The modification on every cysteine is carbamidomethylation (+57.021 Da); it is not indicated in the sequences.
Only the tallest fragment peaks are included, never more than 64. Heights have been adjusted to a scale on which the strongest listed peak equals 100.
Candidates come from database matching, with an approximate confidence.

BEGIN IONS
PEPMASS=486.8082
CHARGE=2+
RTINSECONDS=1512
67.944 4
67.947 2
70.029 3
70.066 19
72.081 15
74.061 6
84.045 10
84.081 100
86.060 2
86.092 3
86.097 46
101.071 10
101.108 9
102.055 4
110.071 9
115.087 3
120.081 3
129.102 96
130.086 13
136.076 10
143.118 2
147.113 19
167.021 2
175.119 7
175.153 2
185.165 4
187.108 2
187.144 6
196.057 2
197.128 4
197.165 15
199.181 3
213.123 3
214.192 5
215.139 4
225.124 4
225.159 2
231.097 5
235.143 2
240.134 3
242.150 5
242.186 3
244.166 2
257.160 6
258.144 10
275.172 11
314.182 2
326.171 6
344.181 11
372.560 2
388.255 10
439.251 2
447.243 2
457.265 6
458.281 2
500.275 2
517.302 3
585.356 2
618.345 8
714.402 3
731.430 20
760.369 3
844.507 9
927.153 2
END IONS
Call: KILTELQK
Posterior probability: 50%
Lower-ranked matches: KLLTELQK (confidence 50%)
Measured neutral mass: 971.602 Da
Ion assignments (top candidate): 74.061 imm T, 84.045 imm E-H2O, 84.081 imm K-NH3, 86.097 imm L/I, 101.071 imm Q, 101.108 a(1), 102.055 imm E, 129.102 y(1)-H2O, 130.086 y(1)-NH3, 147.113 y(1), 214.192 a(2), 225.159 b(2)-NH3, 242.186 b(2), 257.160 y(2)-H2O, 258.144 y(2)-NH3, 275.172 y(2), 326.171 internal LTE-H2O, 344.181 internal LTE, 388.255 y(3), 457.265 internal ILTE, 500.275 y(4)-NH3, 517.302 y(4), 585.356 b(5), 618.345 y(5), 714.402 y(6)-NH3, 731.430 y(6), 844.507 y(7)

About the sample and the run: Proteins were subjected to digestion with trypsin. Measured on Q Exactive (HCD).